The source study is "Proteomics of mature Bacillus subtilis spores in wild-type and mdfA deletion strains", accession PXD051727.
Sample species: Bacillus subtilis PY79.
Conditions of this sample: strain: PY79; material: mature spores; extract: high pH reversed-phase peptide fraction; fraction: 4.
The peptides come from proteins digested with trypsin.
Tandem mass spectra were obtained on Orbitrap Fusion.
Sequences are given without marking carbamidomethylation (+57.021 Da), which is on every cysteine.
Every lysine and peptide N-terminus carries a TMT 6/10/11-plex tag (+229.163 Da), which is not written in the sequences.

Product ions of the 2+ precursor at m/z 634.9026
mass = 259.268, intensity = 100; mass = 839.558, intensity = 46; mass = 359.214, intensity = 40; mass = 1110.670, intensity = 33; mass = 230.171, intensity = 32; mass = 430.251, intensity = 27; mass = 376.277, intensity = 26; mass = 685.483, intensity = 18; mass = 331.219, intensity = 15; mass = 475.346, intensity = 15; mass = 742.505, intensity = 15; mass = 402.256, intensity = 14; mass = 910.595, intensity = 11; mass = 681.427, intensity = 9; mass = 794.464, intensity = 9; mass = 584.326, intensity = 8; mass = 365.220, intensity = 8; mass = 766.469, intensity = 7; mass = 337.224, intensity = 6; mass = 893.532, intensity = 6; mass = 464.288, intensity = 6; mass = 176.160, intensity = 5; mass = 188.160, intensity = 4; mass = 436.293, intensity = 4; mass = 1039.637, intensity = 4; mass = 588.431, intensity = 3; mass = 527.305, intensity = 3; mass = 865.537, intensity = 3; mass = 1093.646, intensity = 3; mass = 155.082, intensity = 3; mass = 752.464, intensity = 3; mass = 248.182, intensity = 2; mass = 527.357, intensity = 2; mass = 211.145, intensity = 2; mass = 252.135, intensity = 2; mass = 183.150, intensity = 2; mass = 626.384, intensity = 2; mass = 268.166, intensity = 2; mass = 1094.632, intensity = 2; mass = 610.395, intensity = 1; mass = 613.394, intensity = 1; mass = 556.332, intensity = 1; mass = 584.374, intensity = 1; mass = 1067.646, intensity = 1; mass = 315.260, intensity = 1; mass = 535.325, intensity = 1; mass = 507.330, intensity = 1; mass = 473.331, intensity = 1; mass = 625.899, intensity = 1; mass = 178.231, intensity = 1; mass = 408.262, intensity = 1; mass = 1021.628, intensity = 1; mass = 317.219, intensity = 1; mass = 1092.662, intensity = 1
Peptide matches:
* EAPGPLVK, 99%
Mods: only the fixed ones; Molecular formula: C53[13C]8H103N11[15N]2O15; Backbone bonds with an ion: 7 of 7; Protein: Teichoic acid poly(glycerol phosphate) polymerase (tagF, P13485); Taxon: Bacillus subtilis; Neutral mass: 1267.791 Da
Explained peaks: 376.277: y1 | 475.346: y2 | 588.431: y3 | 685.483: y4 | 742.505: y5 | 839.558: y6 | 910.595: y7 | 359.214: b1 | 430.251: b2 | 527.305: b3 | 584.326: b4 | 794.464: b6 | 893.532: b7 | 331.219: a1 | 402.256: a2 | 556.332: a4 | 766.469: a6 | 865.537: a7 | 625.899: parent-H2O++ | 155.082: internal PG | 183.150: internal PL-CO | 211.145: internal PL | 252.135: internal PGP | 268.166: internal GPL | 365.220: internal PGPL | 464.288: internal PGPLV | 230.171: tag ion